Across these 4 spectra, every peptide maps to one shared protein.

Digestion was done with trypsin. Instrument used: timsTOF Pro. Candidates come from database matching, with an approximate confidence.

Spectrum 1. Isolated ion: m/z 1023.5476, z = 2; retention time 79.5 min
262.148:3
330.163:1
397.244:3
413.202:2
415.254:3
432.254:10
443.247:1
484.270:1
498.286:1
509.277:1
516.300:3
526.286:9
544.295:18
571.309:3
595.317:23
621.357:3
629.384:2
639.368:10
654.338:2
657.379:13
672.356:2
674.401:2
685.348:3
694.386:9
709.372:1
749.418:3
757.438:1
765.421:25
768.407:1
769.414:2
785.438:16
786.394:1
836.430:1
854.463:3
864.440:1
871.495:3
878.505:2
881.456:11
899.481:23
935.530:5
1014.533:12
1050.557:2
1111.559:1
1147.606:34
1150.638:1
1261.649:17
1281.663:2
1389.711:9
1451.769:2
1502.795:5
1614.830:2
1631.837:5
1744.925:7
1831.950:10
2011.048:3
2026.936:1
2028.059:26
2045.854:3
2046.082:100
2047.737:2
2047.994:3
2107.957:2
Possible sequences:
1. TISLEIQNPDGIAVYGISR - 99%
Peak labels: y2+ = 262.148, y4+ = 432.254, y5+ = 595.317, y6+ = 694.386, y7+ = 765.421, y8+ = 878.505, y9+ = 935.530, y10+ = 1050.557, y11+ = 1147.606, y12+ = 1261.649, y13+ = 1389.711, y14+ = 1502.795, y15+ = 1631.837, y16+ = 1744.925, y17+ = 1831.950, b4+ = 415.254, b5+ = 544.295, b6+ = 657.379, b7+ = 785.438, b8+ = 899.481, b10+ = 1111.559, b12+ = 1281.663, b14+ = 1451.769, b15+ = 1614.830, b4-H2O+ = 397.244, b5-H2O+ = 526.286, b6-H2O+ = 639.368, b7-NH3+ = 768.407, a5+ = 516.300, a6+ = 629.384, a7+ = 757.438, parent-H2O++ = 1014.533, parent+ = 2046.082, internal-SLE = 330.163, internal-ISLE = 443.247

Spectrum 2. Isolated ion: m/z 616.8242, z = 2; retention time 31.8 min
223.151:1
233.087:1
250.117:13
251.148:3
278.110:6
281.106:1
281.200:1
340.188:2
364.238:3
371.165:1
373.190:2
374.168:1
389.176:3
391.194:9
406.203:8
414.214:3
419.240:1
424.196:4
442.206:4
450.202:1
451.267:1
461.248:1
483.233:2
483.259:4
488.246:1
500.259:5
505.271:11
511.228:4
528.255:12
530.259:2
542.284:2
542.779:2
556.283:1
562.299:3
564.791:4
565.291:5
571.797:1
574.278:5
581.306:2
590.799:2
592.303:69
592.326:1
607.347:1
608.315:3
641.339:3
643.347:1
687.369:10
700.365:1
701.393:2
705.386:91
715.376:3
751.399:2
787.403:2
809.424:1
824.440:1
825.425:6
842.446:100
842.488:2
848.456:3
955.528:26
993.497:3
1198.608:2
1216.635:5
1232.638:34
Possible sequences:
1. NYLHISVGSSR - 99%
Peak labels: y4+ = 406.203, y5+ = 505.271, y6+ = 592.303, y7+ = 705.386, y8+ = 842.446, y9+ = 955.528, b2+ = 278.110, b3+ = 391.194, b4+ = 528.255, b5+ = 641.339, y4-NH3+ = 389.176, y5-NH3+ = 488.246, y8-H2O+ = 824.440, y8-NH3+ = 825.425, b3-H2O+ = 373.190, b3-NH3+ = 374.168, b4-NH3+ = 511.228, b7-H2O+ = 809.424, a2+ = 250.117, a4+ = 500.259, parent+ = 1232.638, internal-LH = 251.148, internal-YLH = 414.214, internal-LHIS = 451.267

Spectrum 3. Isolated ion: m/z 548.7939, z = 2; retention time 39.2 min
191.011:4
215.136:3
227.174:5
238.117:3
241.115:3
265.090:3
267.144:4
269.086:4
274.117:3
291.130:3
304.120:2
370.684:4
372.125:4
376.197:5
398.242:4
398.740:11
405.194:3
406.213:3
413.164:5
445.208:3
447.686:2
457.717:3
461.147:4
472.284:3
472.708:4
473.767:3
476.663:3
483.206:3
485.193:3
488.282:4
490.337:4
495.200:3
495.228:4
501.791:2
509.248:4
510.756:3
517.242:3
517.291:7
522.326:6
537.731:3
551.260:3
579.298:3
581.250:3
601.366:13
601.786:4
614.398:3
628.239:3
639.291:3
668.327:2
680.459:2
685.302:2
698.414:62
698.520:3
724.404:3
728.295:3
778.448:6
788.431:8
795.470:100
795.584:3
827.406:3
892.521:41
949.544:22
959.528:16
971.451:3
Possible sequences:
1. M(+15.99)GPPPLLEAR - 99%
Peak labels: y4+ = 488.282, y5+ = 601.366, y6+ = 698.414, y7+ = 795.470, y7++ = 398.242, y8+ = 892.521, y9+ = 949.544, y7-NH3+ = 778.448, b3-CH4SO+ = 238.117, internal-LL = 227.174

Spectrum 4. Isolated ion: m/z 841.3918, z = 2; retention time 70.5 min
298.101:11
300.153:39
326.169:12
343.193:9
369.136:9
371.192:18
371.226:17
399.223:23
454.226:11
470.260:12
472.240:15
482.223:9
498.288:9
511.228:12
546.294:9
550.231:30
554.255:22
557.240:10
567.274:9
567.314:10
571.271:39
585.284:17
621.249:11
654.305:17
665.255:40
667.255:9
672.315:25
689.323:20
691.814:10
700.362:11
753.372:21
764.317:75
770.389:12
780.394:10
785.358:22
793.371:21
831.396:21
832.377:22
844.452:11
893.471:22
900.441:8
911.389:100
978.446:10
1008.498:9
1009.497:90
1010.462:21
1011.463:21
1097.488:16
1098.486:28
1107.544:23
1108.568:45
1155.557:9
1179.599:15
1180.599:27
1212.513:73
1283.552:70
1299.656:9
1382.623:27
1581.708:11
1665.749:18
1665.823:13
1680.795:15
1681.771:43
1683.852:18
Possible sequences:
1. AEVVADSVFVDMEDR - 99%
Peak labels: y4+ = 550.231, y5+ = 665.255, y6+ = 764.317, y7+ = 911.389, y8+ = 1010.462, y9+ = 1097.488, y10+ = 1212.513, y11+ = 1283.552, y12+ = 1382.623, y12++ = 691.814, b3+ = 300.153, b4+ = 399.223, b5+ = 470.260, b6+ = 585.284, b7+ = 672.315, b6-H2O+ = 567.274, b7-H2O+ = 654.305, b8-H2O+ = 753.372, b9-H2O+ = 900.441, a4+ = 371.226, parent-H2O++ = 832.377, parent+ = 1681.771, y8+ 13C = 1011.463

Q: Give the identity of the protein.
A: Complement component c3b, tandem duplicate 2 (LOC109047018, A0A8C2FSH7, Cyprinus carpio).